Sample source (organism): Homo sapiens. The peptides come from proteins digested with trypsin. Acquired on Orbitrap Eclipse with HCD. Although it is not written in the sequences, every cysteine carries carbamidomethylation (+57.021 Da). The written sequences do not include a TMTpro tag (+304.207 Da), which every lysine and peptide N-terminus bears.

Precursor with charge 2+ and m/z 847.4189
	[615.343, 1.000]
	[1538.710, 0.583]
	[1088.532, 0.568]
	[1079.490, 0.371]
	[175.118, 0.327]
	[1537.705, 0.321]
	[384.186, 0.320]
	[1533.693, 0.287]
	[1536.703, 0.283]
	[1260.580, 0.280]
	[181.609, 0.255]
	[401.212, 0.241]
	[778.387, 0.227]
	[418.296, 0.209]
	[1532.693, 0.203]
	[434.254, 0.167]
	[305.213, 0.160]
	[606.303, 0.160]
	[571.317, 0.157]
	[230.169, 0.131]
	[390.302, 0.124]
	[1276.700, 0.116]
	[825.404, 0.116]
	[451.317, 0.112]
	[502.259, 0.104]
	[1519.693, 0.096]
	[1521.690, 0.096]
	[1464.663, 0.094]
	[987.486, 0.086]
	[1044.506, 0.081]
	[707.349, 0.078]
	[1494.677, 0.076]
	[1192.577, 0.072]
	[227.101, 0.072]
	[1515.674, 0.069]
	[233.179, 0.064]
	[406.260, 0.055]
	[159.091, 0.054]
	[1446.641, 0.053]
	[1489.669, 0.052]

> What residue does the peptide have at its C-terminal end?
Arginine, written R.

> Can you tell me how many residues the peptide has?
Residue count: 12.

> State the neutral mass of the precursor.
The m/z less the proton mass (1.00728), all multiplied by 2, is 1692.823 Da.

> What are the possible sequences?
EGDTAWDLTPER
Chance of being right: 99%

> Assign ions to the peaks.
159.091 = Imm-W | 175.118 = y1+ | 227.101 = internal-PE | 305.213 = cleaved tag | 384.186 = y3-NH3+ | 401.212 = y3+ | 406.260 = a1+ | 434.254 = b1+ | 502.259 = y4+ | 606.303 = b3+ | 615.343 = y5+ | 707.349 = b4+ | 778.387 = b5+ | 987.486 = y8+ | 1079.490 = b7+ | 1088.532 = y9+ | 1192.577 = b8+ | 1260.580 = y11+

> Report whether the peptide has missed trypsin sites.
The peptide contains none.

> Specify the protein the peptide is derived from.
Histone-lysine N-methyltransferase EHMT2 (EHMT2, Q96KQ7), residues 883 to 894.